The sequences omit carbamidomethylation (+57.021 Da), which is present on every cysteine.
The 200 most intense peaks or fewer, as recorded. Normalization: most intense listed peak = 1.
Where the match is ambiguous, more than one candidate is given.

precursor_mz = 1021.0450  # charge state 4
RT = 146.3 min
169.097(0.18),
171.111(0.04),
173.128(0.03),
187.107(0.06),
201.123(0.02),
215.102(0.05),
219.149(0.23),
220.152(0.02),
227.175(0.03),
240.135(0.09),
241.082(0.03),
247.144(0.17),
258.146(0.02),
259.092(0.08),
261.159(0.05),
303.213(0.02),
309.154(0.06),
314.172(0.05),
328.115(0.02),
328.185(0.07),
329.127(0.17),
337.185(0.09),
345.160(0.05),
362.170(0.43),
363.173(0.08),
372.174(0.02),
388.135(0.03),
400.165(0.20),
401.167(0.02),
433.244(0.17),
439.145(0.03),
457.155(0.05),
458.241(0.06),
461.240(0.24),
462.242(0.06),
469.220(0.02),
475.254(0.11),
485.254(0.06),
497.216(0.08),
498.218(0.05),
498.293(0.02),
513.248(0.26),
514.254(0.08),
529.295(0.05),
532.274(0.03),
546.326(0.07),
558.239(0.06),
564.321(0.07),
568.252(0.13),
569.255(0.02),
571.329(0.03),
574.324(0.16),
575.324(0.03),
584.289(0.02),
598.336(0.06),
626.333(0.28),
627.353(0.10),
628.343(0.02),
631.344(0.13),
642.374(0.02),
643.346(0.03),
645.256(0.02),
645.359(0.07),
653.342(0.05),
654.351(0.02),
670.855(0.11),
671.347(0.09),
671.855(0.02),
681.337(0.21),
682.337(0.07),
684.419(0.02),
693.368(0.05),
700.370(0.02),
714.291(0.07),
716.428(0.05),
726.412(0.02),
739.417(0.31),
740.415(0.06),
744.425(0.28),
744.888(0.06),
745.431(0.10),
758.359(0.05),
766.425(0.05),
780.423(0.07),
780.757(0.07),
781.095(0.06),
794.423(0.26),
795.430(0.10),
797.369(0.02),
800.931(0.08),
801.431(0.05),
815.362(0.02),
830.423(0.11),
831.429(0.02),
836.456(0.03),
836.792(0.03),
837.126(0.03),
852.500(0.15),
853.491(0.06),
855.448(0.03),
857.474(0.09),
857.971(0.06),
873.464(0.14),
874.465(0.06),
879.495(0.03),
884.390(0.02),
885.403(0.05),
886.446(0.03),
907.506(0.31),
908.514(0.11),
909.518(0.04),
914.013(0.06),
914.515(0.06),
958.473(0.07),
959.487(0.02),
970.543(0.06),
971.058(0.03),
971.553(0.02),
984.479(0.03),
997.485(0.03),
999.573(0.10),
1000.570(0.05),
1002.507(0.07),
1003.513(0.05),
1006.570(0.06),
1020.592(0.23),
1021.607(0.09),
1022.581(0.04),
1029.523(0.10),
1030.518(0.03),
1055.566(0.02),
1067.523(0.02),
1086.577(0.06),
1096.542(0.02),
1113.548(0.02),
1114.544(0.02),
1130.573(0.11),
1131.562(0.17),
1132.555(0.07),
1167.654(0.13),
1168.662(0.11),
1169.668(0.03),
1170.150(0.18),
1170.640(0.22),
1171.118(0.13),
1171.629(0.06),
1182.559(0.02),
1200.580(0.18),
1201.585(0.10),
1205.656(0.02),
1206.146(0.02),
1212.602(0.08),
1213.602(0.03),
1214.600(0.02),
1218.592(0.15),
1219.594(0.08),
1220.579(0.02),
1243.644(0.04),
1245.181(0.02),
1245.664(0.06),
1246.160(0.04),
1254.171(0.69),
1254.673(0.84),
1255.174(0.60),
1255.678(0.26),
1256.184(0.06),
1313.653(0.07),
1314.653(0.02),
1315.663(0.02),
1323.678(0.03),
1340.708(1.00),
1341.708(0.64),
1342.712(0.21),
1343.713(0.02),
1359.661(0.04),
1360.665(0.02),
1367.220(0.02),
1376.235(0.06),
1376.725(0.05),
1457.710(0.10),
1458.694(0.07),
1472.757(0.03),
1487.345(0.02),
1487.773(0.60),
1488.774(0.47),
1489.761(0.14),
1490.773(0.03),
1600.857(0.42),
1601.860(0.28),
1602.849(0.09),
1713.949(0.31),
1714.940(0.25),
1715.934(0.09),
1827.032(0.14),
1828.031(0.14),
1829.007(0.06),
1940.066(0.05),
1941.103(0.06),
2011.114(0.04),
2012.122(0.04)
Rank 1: FVDVLGLEEESLGSVPAPACALLLLFPLTAQHENFRK
Posterior probability: 0.99
Calculated mass: 4080.1394 Da
Mass error: +2.8 ppm
Intensity explained: 72%
Backbone bonds with an ion: 28 of 36
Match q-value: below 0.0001
Taxon: Homo sapiens
Precursor neutral mass: 4080.151 Da
Fragment ions: int(PA) = 169.10 | int(LG) = 171.11 | int(SL-CO) = 173.13 | int(SV) = 187.11 | int(SL) = 201.12 | int(VD) = 215.10 | a2 = 219.15 | a2 M+1 = 220.15 | int(LL) = 227.18 | int(APA) = 240.14 | int(EE-H2O) = 241.08 | b2 = 247.14 | int(SLG) = 258.15 | int(EE) = 259.09 | int(LF) = 261.16 | y2 = 303.21 | int(VDV) = 314.17 | int(DVL) = 328.19 | int(PAC) = 329.13 | int(PAPA) = 337.19 | int(CAL) = 345.16 | b3 = 362.17 | b3 M+1 = 363.17 | int(LEE) = 372.17 | int(EEE) = 388.14 | int(APAC) = 400.17 | int(APAC) M+1 = 401.17 | a4 = 433.24 | int(CALL) = 458.24 | b4 = 461.24 | b4 M+1 = 462.24 | int(PAPAC) = 497.22 | int(PAPAC) M+1 = 498.22 | int(PACAL) = 513.25 | int(PACAL) M+1 = 514.25 | a5 = 546.33 | y4 = 564.32 | int(PAPACA) = 568.25 | int(PAPACA) M+1 = 569.26 | b5 = 574.32 | b5 M+1 = 575.32 | int(PACALL) = 626.33 | b6 = 631.34 | y11++ = 670.86 | y5 = 693.37 | a7 = 716.43 | b7-H2O = 726.41 | b7 = 744.43 | b7 M+1 = 745.43 | y20+++ = 780.42 | y20+++ M+1 = 780.76 | y20+++ M+2 = 781.10 | y13++ = 800.93 | y13++ M+1 = 801.43 | y6 = 830.42 | y6 M+1 = 831.43 | y22+++ = 836.46 | y22+++ M+1 = 836.79 | y22+++ M+2 = 837.13 | b8-H2O = 855.45 | y14++ = 857.47 | y14++ M+1 = 857.97 | b8 = 873.46 | b8 M+1 = 874.47 | y15++ = 914.01 | y15++ M+1 = 914.52 | y7 = 958.47 | y16++ = 970.54 | b9 = 1002.51 | b9 M+1 = 1003.51 | y8 = 1029.52 | y8 M+1 = 1030.52 | b10-H2O = 1113.55 | b10-H2O M+1 = 1114.54 | y9 = 1130.57 | b10 = 1131.56 | y20++ = 1170.15 | b11-H2O = 1200.58 | b11-H2O M+1 = 1201.59 | y21++ = 1205.66 | b11 = 1218.59 | b11 M+1 = 1219.59 | y10 = 1243.64 | y22-H2O++ = 1245.18 | y22-NH3++ = 1245.66 | y22-NH3++ M+1 = 1246.16 | y22++ = 1254.17 | y22++ M+1 = 1254.67 | y22++ M+2 = 1255.17 | y22++ M+3 = 1255.68 | b12-H2O = 1313.65 | b12-H2O M+1 = 1314.65 | b12-H2O M+2 = 1315.66 | y11-NH3 = 1323.68 | y11 = 1340.71 | y11 M+1 = 1341.71 | y11 M+2 = 1342.71 | y11 M+3 = 1343.71 | y25-NH3++ = 1367.22 | b14-H2O = 1457.71 | y12 = 1487.77 | y12 M+1 = 1488.77 | y13 = 1600.86 | y13 M+1 = 1601.86 | y14 = 1713.95 | y14 M+1 = 1714.94 | y14 M+2 = 1715.93 | y15 = 1827.03 | y15 M+1 = 1828.03 | y17 = 2011.11 | y17 M+1 = 2012.12

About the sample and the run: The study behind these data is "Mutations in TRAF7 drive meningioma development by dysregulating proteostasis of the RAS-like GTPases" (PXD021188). The sample was taken from Homo sapiens. Digestion enzyme: trypsin. Instrument used: Q Exactive HF.